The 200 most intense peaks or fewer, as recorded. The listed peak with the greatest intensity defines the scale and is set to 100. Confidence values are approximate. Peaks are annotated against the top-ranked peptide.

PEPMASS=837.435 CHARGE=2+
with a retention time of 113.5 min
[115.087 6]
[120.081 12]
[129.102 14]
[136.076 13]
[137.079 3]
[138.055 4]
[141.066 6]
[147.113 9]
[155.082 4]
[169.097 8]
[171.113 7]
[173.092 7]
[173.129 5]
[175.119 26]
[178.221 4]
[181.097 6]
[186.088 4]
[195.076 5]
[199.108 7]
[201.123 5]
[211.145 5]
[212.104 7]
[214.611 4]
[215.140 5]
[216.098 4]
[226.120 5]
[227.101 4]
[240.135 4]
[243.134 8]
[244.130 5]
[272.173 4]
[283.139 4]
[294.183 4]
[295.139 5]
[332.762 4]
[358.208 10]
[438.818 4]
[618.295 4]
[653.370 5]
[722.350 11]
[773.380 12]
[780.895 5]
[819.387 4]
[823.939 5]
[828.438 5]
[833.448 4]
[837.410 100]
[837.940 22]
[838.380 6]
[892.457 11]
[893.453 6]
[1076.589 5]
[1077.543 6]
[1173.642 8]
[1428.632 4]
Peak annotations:
| m/z | ion |
|---|---|
| 175.119 | y1 |
| 722.350 | y6 |
| 892.457 | y8 |
| 1076.589 | y10 |
| 1173.642 | y11 |
| 173.092 | b2 |
| 618.295 | y5-NH3 |
| 155.082 | b2-H2O |
| 828.438 | prec-H2O^2 |
| 120.081 | immonium F |
| 893.453 | y8 M+1 |
Assignment: ATVDNPAIAVSPSEFR [probable, 90%]
PTMs: none; Molecular formula: C73H116N20O25; Matched intensity: 21%; Bond coverage: 6 of 15; Observed mass: 1672.855 Da; Residues the ladder does not order: A1-T2, V3-N5, A7-I8, A9-V10, S11-F15

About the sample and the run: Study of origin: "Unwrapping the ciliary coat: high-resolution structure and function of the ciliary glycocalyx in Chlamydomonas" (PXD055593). The analysed material came from Chlamydomonas reinhardtii. Experimental condition: strain: M32; genotype: wild type; material: isolated cilia. Enzyme: trypsin. Instrument and fragmentation method: Q Exactive HF, HCD.